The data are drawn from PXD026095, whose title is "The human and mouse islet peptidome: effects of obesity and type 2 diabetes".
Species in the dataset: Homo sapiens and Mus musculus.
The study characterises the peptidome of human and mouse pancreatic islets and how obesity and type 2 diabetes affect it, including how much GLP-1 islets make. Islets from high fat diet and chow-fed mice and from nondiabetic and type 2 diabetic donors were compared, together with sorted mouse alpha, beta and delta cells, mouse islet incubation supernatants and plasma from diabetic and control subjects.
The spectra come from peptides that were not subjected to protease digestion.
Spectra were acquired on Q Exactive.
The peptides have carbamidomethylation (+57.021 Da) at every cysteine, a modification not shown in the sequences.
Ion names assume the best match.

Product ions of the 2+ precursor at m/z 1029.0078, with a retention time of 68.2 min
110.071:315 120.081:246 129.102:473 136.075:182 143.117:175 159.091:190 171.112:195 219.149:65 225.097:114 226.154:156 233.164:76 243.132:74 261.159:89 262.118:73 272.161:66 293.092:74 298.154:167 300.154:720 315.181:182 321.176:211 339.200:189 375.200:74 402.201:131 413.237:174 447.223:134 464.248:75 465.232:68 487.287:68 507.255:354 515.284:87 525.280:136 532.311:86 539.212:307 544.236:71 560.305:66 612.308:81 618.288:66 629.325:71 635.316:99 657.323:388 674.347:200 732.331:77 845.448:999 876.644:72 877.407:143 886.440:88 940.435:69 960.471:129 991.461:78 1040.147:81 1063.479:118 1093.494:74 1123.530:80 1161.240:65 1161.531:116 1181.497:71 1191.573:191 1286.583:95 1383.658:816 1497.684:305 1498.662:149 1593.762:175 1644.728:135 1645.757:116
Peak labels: 321.18 = y3; 507.26 = y4; 635.32 = y5; 845.45 = y7; 960.47 = y8; 1123.53 = y9; 1286.58 = y10; 1383.66 = y11; 1497.68 = y12; 171.11 = b2; 300.15 = b3; 413.24 = b4; 560.31 = b5; 674.35 = b6; 618.29 = y5-NH3; 657.32 = b6-NH3; 143.12 = a2; 272.16 = a3; 532.31 = a5; 233.16 = int LF-CO; 243.13 = int EL; 261.16 = int LF; 262.12 = int FN; 315.18 = int WK; 339.20 = int PLQ; 375.20 = int LFN; 447.22 = int GELF; 525.28 = int PLQW; 539.21 = int PYYD; 120.08 = immonium F; 136.08 = immonium Y; 159.09 = immonium W
Likeliest peptide: LGELFNPYYDPLQWKSS [confident, 99%]
Modifications: none
Explained intensity: 65%
Source protein: Secretogranin-1 (CHGB, P05060)
Residues: 518-534
Organism: Homo sapiens
Neutral mass: 2056.001 Da
Residues the ladder does not order: L1-G2, P11-L12, K15-S17